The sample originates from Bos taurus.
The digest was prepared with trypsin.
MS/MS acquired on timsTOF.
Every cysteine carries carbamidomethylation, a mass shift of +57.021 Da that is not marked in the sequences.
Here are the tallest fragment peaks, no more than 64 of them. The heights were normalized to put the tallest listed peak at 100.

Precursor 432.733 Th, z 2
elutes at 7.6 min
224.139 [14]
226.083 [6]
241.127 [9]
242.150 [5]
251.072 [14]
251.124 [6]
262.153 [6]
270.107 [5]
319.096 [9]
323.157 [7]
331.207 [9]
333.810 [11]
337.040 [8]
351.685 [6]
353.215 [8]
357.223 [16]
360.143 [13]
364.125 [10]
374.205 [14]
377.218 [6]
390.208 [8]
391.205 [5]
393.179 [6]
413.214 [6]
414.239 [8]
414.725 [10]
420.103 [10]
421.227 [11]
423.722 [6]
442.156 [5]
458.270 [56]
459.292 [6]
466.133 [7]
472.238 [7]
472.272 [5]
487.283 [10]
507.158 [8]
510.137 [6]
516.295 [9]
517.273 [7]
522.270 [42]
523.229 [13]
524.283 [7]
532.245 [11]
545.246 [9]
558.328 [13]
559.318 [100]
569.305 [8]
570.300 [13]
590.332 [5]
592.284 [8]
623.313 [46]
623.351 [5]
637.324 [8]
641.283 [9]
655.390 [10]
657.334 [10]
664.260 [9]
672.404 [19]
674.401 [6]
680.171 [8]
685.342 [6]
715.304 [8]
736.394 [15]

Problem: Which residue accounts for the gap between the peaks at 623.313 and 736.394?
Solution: The spacing comes out at 113.081. That corresponds to leucine or isoleucine (L/I), residue mass 113.084.

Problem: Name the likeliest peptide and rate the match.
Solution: QLTTVM(ox)R
Est. probability: 0.99
Next best: none found

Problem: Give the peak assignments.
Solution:
- 224.139: b2-H2O
- 242.150: b2
- 357.223: y3-CH4SO
- 421.227: y3
- 423.722: p-H2O(2+)
- 458.270: y4-CH4SO
- 522.270: y4
- 559.318: y5-CH4SO
- 623.313: y5
- 672.404: y6-CH4SO
- 736.394: y6

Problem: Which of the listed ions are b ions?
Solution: b2.